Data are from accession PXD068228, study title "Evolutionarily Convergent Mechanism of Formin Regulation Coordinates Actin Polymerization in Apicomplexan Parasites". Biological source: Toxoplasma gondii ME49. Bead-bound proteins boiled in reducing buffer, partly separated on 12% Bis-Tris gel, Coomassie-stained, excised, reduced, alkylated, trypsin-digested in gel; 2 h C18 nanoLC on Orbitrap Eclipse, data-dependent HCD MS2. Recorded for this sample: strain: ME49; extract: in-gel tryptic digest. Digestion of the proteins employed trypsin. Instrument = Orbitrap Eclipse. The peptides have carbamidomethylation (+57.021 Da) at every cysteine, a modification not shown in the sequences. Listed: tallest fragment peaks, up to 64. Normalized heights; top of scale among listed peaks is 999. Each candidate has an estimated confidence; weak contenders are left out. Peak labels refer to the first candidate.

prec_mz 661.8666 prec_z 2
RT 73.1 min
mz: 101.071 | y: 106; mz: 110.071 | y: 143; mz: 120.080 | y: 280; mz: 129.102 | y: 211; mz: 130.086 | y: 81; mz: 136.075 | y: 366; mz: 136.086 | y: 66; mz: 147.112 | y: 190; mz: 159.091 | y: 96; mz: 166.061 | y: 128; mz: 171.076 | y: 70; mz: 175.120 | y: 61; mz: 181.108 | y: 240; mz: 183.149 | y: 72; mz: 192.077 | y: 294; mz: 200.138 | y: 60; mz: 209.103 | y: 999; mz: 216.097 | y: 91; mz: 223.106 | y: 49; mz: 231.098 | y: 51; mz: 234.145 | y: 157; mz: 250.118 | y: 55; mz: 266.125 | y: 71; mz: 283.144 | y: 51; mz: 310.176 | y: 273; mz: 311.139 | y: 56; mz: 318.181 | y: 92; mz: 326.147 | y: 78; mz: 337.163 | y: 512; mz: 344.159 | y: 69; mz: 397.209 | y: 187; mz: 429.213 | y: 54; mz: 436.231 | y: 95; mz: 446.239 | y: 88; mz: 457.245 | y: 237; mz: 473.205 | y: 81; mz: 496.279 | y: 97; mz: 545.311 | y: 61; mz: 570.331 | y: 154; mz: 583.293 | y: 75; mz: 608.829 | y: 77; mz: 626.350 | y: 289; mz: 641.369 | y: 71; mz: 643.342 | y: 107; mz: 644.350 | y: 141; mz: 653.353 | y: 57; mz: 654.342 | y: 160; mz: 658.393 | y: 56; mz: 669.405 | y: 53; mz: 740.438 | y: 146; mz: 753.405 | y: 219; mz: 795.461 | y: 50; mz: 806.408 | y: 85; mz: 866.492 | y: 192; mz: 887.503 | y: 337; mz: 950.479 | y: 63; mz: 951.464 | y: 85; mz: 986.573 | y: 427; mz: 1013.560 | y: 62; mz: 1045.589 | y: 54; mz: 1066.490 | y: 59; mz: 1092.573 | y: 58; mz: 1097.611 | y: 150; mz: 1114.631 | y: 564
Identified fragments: y1 at 147.112 | y2 at 310.176 | y3 at 457.245 | y4 at 570.331 | y5 at 669.405 | y6 at 740.438 | y7 at 887.503 | y8 at 986.573 | y9 at 1114.631 | y10++ at 626.350 | b2 at 209.103 | b3 at 337.163 | b4 at 436.231 | b5 at 583.293 | b6 at 654.342 | b7 at 753.405 | b8 at 866.492 | b9 at 1013.560 | y1-H2O at 129.102 | y1-NH3 at 130.086 | y9-NH3 at 1097.611 | b5-H2O++ at 283.144 | a2 at 181.108 | precursor-NH3++ at 653.353 | internal HQ at 266.125 | internal FY at 311.139 | internal VFA at 318.181 | internal QVFA at 446.239 | Imm-Q at 101.071 | Imm-H at 110.071 | Imm-F at 120.080 | Imm-Y at 136.075
Suggested sequence: AHQVFAVLFYK, probability 0.99
Modifications: none | Molecular formula: C66H95N15O14 | Calculated monoisotopic mass: 1321.7183 Da | Error: +0.3 ppm | Explained intensity: 71% | From protein: Thioredoxin, putative (TGME49_209950, A0A125YN61)